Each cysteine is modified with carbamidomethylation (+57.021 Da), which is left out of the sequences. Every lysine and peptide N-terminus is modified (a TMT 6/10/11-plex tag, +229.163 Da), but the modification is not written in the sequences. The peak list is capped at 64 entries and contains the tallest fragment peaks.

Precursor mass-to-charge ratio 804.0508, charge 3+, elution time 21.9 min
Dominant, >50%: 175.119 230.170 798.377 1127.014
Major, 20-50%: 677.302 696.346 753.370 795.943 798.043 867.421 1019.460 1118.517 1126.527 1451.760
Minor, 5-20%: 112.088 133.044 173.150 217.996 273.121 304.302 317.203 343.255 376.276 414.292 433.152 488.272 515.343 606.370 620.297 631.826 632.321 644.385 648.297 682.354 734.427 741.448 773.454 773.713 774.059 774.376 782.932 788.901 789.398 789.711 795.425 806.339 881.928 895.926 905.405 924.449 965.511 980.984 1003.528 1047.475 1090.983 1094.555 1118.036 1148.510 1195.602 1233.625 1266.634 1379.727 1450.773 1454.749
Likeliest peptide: SGNCPCKENVEGGLCDR
Posterior probability: 99%
Mods: only the fixed ones; Formula: C90[13C]8H162N28[15N]2O34S3; Theoretical neutral mass: 2409.1241 Da; Precursor mass error: +2.7 ppm; Cleavages seen: 12 of 16; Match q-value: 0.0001; Stretches of unproven order: G2-N3, P5-K7, C15-D16
Ions assigned:
175.12 → y1
677.30 → y6
806.34 → y7
905.41 → y8
1019.46 → y9
1148.51 → y10
881.93 → y13++
1047.48 → y16++
317.20 → b1
488.27 → b3
648.30 → b4
631.83 → b7++
696.35 → b8++
753.37 → b9++
867.42 → b11++
895.93 → b12++
924.45 → b13++
980.98 → b14++
1118.52 → b16++
273.12 → y2-NH3
433.15 → y3-NH3
798.04 → prec-H2O+++
798.38 → prec-NH3+++
112.09 → R-NH3 immonium
133.04 → C(cam) immonium
230.17 → whole tag

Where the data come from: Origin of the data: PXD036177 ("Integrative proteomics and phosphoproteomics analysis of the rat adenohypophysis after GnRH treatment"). This one is from Rattus norvegicus. Sample details: material: adenohypophysis; multiplexed conditions: negative control and GnRH (gonadorelin) treated. Proteolytic enzyme: trypsin. Mass spectrometer Q Exactive HF, fragmentation HCD.